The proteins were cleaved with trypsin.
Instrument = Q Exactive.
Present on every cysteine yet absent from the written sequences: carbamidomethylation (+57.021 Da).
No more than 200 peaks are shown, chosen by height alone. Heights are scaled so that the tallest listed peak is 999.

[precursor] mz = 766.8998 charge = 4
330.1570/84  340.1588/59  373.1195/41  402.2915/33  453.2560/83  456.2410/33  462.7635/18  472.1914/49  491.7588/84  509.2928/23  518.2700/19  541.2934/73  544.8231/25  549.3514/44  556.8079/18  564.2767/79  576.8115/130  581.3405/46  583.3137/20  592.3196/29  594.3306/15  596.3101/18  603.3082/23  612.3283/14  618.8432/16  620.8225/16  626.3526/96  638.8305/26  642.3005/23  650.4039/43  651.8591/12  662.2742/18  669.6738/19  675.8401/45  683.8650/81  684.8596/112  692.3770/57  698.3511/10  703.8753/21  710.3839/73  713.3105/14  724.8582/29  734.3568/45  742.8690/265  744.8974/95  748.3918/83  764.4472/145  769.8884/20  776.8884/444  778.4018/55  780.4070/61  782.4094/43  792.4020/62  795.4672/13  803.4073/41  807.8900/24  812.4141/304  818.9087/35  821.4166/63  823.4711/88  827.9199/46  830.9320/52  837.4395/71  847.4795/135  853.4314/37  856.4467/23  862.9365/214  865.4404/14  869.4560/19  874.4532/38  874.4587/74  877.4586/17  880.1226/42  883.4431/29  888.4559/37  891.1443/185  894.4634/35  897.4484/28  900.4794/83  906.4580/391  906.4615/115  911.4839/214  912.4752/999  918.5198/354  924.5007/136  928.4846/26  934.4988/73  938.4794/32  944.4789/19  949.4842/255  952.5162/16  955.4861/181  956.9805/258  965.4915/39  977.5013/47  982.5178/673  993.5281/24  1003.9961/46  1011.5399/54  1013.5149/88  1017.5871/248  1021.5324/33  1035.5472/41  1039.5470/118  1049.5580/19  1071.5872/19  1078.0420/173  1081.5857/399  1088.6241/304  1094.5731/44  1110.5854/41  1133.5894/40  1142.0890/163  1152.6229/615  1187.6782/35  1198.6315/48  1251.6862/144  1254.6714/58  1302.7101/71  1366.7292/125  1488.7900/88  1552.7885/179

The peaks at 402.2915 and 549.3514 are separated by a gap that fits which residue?
The step is 147.0599; phenylalanine (F) has residue mass 147.0684 and matches it.

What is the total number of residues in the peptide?
Residues: 28.

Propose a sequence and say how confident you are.
SLEPQNLKELTSTAGEDVAVAM[Oxidation]NTFVKR
Certainty: 99%
Other contenders: none in contention

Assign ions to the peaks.
- y3, 402.2915
- y7++, 456.2410
- y8++, 491.7588
- y14+++, 518.2700
- y9++, 541.2934
- y4, 549.3514
- b10++, 576.8115
- int. PQNLK, 581.3405
- y11++, 626.3526
- y5, 650.4039
- y12-CH4SO++, 651.8591
- y12++, 683.8650
- int. PQNLKE, 710.3839
- y14-CH4SO++, 744.8974
- y13++, 748.3918
- y6, 764.4472
- y14++, 776.8884
- b7, 782.4094
- y15-H2O++, 803.4073
- y15++, 812.4141
- y23+++, 837.4395
- y7-CH4SO, 847.4795
- y16++, 862.9365
- y17-CH4SO++, 874.4532
- y24+++, 880.1226
- y7-NH3, 894.4634
- y17-H2O++, 897.4484
- y17++, 906.4580
- y7, 911.4839
- y25+++, 912.4752
- y8-CH4SO, 918.5198
- y26+++, 955.4861
- b18++, 956.9805
- y8-NH3, 965.4915
- y8, 982.5178
- y19++, 1013.5149
- y9-CH4SO, 1017.5871
- b9-H2O, 1021.5324
- b9, 1039.5470
- y20++, 1078.0420
- y9, 1081.5857
- y10-CH4SO, 1088.6241
- y21-NH3++, 1133.5894
- y21++, 1142.0890
- b10, 1152.6229
- y22++, 1198.6315
- y11, 1251.6862
- y12, 1366.7292
- y14-CH4SO, 1488.7900
- y14, 1552.7885

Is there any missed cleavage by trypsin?
Uncut after K8 and K27; total 2.

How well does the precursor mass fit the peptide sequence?
Calc. m/z 766.8959, error +5.0 ppm.